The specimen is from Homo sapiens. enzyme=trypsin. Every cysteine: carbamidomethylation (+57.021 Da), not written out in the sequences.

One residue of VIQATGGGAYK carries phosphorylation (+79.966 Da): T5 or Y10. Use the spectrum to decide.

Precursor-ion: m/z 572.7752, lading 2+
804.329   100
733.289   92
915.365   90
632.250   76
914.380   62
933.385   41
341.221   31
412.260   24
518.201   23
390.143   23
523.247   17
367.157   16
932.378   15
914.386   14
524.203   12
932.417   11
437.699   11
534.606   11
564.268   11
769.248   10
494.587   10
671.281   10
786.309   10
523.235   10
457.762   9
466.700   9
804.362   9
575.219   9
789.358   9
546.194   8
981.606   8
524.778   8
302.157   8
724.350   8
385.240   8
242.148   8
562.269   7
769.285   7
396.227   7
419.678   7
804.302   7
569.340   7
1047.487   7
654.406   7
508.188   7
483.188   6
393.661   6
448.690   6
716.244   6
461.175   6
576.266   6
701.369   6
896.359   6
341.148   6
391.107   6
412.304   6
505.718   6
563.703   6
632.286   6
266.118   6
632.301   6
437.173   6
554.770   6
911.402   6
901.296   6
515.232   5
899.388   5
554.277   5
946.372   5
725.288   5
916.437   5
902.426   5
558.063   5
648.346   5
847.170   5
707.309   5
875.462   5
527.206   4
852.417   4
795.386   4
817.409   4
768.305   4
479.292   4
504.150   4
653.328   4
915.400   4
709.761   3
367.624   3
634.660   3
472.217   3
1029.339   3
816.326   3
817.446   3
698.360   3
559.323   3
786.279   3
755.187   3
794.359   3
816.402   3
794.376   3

The modification must be on Y10, not on T5, to fit y(2)+ at 390.143, y(4)+ at 518.201 and y(6)+ at 632.250. The modification resides on Y10; written in full, VIQATGGGAY(+79.97)K.

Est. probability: 99%
Ions assigned: 341.22: b(3)+ | 390.14: y(2)+ | 393.66: y(8)-H2O++ | 412.26: b(4)+ | 461.18: y(3)+ | 466.70: y(9)++ | 518.20: y(4)+ | 523.24: y(10)++ | 564.27: p-NH3++ | 575.22: y(5)+ | 632.25: y(6)+ | 733.29: y(7)+ | 786.31: y(8)-H2O+ | 804.33: y(8)+ | 914.38: y(9)-H2O+ | 915.37: y(9)-NH3+ | 932.38: y(9)+